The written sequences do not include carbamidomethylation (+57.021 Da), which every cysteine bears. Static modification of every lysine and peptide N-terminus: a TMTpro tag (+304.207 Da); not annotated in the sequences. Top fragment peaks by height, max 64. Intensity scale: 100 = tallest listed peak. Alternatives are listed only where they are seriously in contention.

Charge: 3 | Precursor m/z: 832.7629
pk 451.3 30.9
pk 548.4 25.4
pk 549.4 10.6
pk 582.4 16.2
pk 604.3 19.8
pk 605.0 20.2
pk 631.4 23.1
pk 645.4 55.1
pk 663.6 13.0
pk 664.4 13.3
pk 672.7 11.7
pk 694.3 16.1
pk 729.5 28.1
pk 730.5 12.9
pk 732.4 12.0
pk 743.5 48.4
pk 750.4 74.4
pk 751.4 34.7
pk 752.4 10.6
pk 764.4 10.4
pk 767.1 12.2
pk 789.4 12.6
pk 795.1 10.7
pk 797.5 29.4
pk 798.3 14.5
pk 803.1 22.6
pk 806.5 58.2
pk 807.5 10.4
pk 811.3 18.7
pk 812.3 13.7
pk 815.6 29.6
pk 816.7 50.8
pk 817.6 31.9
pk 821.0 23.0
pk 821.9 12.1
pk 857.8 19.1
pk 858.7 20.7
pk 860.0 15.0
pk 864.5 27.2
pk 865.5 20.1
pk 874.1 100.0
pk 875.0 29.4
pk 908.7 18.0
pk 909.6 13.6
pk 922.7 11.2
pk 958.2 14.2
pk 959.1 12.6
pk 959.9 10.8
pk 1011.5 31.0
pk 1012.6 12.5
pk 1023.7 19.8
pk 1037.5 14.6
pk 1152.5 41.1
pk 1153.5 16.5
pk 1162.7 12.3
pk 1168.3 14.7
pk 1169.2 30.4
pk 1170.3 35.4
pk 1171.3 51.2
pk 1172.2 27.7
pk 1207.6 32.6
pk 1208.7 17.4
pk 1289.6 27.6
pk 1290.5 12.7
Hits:
- EMETLEDHPVFNPAMK, 0.99
Molecular formula: C98[13C]14H176N22[15N]4O33S2; Calculated mass: 2495.2686 Da; Intensity explained: 47%; Bond coverage: 11 of 15; Neutral mass: 2495.267 Da; Stretches of unproven order: E1-E3, T4-L5, P9-V10
Labelled peaks:
pk 451.3 30.9 "y1"
pk 548.4 25.4 "none"
pk 549.4 10.6 "none"
pk 582.4 16.2 "y2"
pk 604.3 19.8 "y8++"
pk 605.0 20.2 "none"
pk 631.4 23.1 "none"
pk 645.4 55.1 "b8++"
pk 663.6 13.0 "none"
pk 664.4 13.3 "none"
pk 672.7 11.7 "none"
pk 694.3 16.1 "b3"
pk 729.5 28.1 "none"
pk 730.5 12.9 "none"
pk 732.4 12.0 "y4-H2O"
pk 743.5 48.4 "b10++"
pk 750.4 74.4 "y4"
pk 751.4 34.7 "y4 13C"
pk 752.4 10.6 "none"
pk 764.4 10.4 "none"
pk 767.1 12.2 "none"
pk 789.4 12.6 "none"
pk 795.1 10.7 "y11++"
pk 797.5 29.4 "none"
pk 798.3 14.5 "none"
pk 803.1 22.6 "none"
pk 806.5 58.2 "none"
pk 807.5 10.4 "none"
pk 811.3 18.7 "none"
pk 812.3 13.7 "none"
pk 815.6 29.6 "none"
pk 816.7 50.8 "b11++"
pk 817.6 31.9 "none"
pk 821.0 23.0 "none"
pk 821.9 12.1 "none"
pk 857.8 19.1 "none"
pk 858.7 20.7 "none"
pk 860.0 15.0 "none"
pk 864.5 27.2 "y5"
pk 865.5 20.1 "none"
pk 874.1 100.0 "b12++"
pk 875.0 29.4 "none"
pk 908.7 18.0 "none"
pk 909.6 13.6 "none"
pk 922.7 11.2 "b13++"
pk 958.2 14.2 "b14++ or y14-NH3++"
pk 959.1 12.6 "none"
pk 959.9 10.8 "none"
pk 1011.5 31.0 "y6"
pk 1012.6 12.5 "y6 13C"
pk 1023.7 19.8 "none"
pk 1037.5 14.6 "b6"
pk 1152.5 41.1 "b7"
pk 1153.5 16.5 "b7 13C"
pk 1162.7 12.3 "none"
pk 1168.3 14.7 "none"
pk 1169.2 30.4 "none"
pk 1170.3 35.4 "none"
pk 1171.3 51.2 "none"
pk 1172.2 27.7 "none"
pk 1207.6 32.6 "y8"
pk 1208.7 17.4 "y8 13C"
pk 1289.6 27.6 "b8"
pk 1290.5 12.7 "b8 13C"

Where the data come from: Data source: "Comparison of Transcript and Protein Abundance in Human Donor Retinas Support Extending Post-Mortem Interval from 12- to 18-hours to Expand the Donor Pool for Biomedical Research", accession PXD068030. organism=Homo sapiens. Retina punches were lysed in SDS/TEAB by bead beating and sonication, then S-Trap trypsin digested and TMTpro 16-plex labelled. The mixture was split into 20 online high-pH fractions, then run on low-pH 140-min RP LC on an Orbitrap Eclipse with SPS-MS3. Experimental condition: material: retina (macular punch inferior to fovea); mixed in multiplex: post-mortem interval 12 h and 18 h, 7 donors; fraction: high pH fraction 26% acetonitrile. Digested with trypsin. Run on Orbitrap Eclipse, fragmented with CID. Fragments were measured at unit resolution, so match them within 0.5 m/z.